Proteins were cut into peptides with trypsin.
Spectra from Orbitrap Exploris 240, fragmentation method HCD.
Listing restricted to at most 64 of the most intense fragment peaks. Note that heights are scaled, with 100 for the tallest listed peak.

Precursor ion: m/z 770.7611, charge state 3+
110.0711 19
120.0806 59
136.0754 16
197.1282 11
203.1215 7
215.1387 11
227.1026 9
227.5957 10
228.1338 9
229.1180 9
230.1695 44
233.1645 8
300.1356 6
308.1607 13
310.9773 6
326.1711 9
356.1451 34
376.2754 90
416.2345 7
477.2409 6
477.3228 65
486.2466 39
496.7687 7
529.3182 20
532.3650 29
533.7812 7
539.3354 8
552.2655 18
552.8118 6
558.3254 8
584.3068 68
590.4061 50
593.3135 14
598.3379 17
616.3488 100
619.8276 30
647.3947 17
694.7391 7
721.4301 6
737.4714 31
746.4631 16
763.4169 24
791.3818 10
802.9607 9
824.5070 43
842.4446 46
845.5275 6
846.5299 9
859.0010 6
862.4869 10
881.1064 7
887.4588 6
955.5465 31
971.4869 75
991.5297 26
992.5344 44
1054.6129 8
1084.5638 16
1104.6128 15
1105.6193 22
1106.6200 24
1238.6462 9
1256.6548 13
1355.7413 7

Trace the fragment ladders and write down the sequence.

Taking the precursor at m/z 770.7611 with its charge of 3+, we get a neutral mass of 2309.261 Da.

y ladder from the C-terminus, baseline water + proton = 19.018:
y1 376.2754: +357.2576 = K(+229.16)
y2 477.3228: +101.0474 = T
y3 590.4061: +113.0833 = L/I
y4 737.4714: +147.0653 = F
y5 824.5070: +87.0356 = S
y6 955.5465: +131.0395 = M
y7 1054.6129: +99.0664 = V
Last y ion to MH+: 1255.66 = a gap of unknown composition

We read the b series from the N-terminus, starting from a proton (1.007):
b 416.2345: +415.2272 = a gap (could be W, or A + D, or E + G, after taking off the terminal +229.16, in either order)
b 529.3182: +113.0837 = L/I
b 616.3488: +87.0306 = S
b 842.4446: +226.0958 = a gap (could be E + P, in either order)
b 971.4869: +129.0423 = E
b 1084.5638: +113.0769 = L/I
b 1256.6548: +172.0910 = a gap (could be A + T, in either order)

Combined: {415.2272}LS{226.0958}EL{172.0910}VMSFLTK(tmt). These steps give only the mass of each gap. L = Leu or Ile.

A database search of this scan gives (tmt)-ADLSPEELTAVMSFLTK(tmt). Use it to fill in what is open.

(tmt)-AD weighs 415.227, for the gap of 415.2272.
PE weighs 226.095, for the gap of 226.0958.
TA weighs 172.085, for the gap of 172.0910.
Total: 2309.259 Da calculated, 2309.261 Da from the precursor.

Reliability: 0.99
Fragment ions:
| m/z | ion |
|---|---|
| 376.2754 | y1 |
| 477.3228 | y2 |
| 590.4061 | y3 |
| 737.4714 | y4 |
| 824.5070 | y5 |
| 955.5465 | y6 |
| 1054.6129 | y7 |
| 416.2345 | b2 |
| 529.3182 | b3 |
| 616.3488 | b4 |
| 842.4446 | b6 |
| 971.4869 | b7 |
| 1084.5638 | b8 |
| 1256.6548 | b10 |
| 598.3379 | b4-H2O |
| 1238.6462 | b10-H2O |
| 197.1282 | internal LT-H2O |
| 215.1387 | internal LT |
| 227.1026 | internal PE |
| 229.1180 | internal DL |
| 356.1451 | internal PEE |
| 120.0806 | Imm-F |
| 230.1695 | tag ion |